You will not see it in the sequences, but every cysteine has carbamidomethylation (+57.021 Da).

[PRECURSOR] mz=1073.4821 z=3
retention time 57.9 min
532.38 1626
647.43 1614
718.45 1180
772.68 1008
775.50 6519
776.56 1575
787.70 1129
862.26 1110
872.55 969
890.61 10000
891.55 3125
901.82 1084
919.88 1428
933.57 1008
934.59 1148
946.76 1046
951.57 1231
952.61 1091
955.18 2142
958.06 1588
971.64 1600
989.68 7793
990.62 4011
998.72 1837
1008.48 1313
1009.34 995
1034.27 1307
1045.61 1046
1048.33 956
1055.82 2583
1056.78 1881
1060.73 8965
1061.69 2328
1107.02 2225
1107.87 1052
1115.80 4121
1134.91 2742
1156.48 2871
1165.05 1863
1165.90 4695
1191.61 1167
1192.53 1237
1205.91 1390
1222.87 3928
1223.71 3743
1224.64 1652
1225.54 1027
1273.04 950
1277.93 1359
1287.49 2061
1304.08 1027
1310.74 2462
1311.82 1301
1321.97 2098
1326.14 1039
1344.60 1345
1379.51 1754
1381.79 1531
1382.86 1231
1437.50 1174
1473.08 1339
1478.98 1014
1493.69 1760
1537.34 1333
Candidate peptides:
1) SFIDNPYNPWKDNMDASYAVDGADGTVQK (very strong, 99%)
Formula: C141H204N36O49S
Precursor error: -1.7 ppm
Explained intensity: 63%
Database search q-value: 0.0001
Species: Trypanosoma brucei
Order not fixed by the main ion series: S1-N5, P6-Y7, P9-M14, G25-V27, Q28-K29
Annotation:
| m/z | ion |
|---|---|
| 890.61 | y9 |
| 1060.73 | y11 |
| 989.68 | y10 |
| 775.50 | y8 |
| 1115.80 | b19++ |
| 990.62 | y10 13C |
| 1222.87 | b21++ |
| 1223.71 | y12 |
| 891.55 | y9 13C |
| 1134.91 | y21++ |
| 1310.74 | y13 |
| 1061.69 | y11 13C |
| 955.18 | b16++ |
| 1321.97 | y24++ |
| 998.72 | b17++ |
| 1224.64 | y12 13C |
| 532.38 | y5 |
| 647.43 | y6 |
| 971.64 | y10-H2O |
| 776.56 | y8 13C |
| 1381.79 | y14 |
| 1473.08 | b27++ |
| 1311.82 | y13 13C |
| 951.57 | b8 |
| 1382.86 | y14 13C |
| 718.45 | y7 |
| 1191.61 | y22++ |
| 862.26 | b14++ |
| 933.57 | b8-H2O |
| 872.55 | y9-H2O |

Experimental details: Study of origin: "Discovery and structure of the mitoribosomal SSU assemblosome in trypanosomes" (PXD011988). The biological source of the sample is Trypanosoma brucei brucei TREU927. Conditions of this sample: strain: TREU927; material: affinity-purified mitoribosomal small subunit assembly intermediate. Enzyme used for proteolysis: trypsin. Spectrometer: LTQ Orbitrap Elite. Low-resolution MS/MS; allow 0.5 m/z on fragment masses.